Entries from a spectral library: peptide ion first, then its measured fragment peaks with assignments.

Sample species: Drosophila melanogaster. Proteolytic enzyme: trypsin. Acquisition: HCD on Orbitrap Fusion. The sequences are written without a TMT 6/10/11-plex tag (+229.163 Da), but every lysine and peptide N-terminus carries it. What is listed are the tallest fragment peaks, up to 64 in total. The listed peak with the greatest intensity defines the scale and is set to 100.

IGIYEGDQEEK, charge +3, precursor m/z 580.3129
133.061 4
136.076 35 immonium Y
145.061 3 internal GD-CO
169.061 3
173.056 8 internal GD
195.077 4
213.087 5
226.082 3
230.170 43 whole tag
241.082 11
244.093 5 internal DQ
244.157 5 y2-H2O++
248.181 4
258.108 3 internal QE
265.118 4 internal YE-CO
284.088 8 internal EGD-H2O
293.113 9 internal YE
299.673 3
301.114 3 internal GDQ
302.098 3 internal EGD
315.259 8 a1
343.254 14 b1
345.197 6
355.190 3
372.708 10 y4-H2O++
376.276 72 y1
400.276 37 b2
444.266 5
465.162 3 internal YEGD
471.268 4
473.329 7
485.365 27 a3
487.308 18 y2-H2O
489.360 5
505.319 74 y2
506.798 4
513.360 100 b3
543.334 4
598.340 4
616.351 12 y3-H2O
618.402 4
634.361 47 y3
648.429 13 a4
660.319 4
672.377 6
676.424 63 b4
717.472 5
727.383 6
745.393 24 y4-NH3
762.421 8 y4
777.472 10 a5
785.461 3
805.467 31 b5
816.540 4
862.488 13 b6
931.567 3
934.469 4 y6
959.505 3 b7-H2O
977.515 23 b7
1002.531 4
1002.603 6
1003.603 7
1005.612 8
1105.574 3 b8
Estimated probability: 99%

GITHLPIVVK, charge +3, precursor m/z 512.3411
171.150 1
183.150 58 internal LP-CO
185.165 2 internal IV-CO
211.120 1
211.145 39 internal LP
213.160 2 internal IV
230.171 16 whole tag
283.685 4
287.192 6 b1
288.695 2
296.693 3
297.682 6
305.698 35
310.213 14 internal PIV
310.690 10 b4-H2O++
319.695 45 b4++
359.250 1 y1-NH3
362.240 4
372.282 10 a2
375.273 1
376.239 12 b5++
376.276 54 y1
381.287 1
392.779 6 y5++
400.277 22 b2
409.282 2 internal PIVV
417.303 3
424.764 5 b6++
457.299 12
457.335 4 y2-H2O
467.309 1
473.330 7 a3
474.343 1
475.345 74 y2
481.306 2 b7++
483.314 20 b3-H2O
500.322 2
500.342 2
501.325 88 b3
518.351 3
527.377 1
550.368 2
566.364 3
573.412 2
574.414 100 y3
576.384 3
592.379 3
594.358 7
594.394 1
610.390 32 a4
620.374 10 b4-H2O
637.383 1
638.384 81 b4
687.499 23 y4
707.443 1
723.474 11 a5
751.469 18 b5
784.552 48 y5
Estimated probability: 99%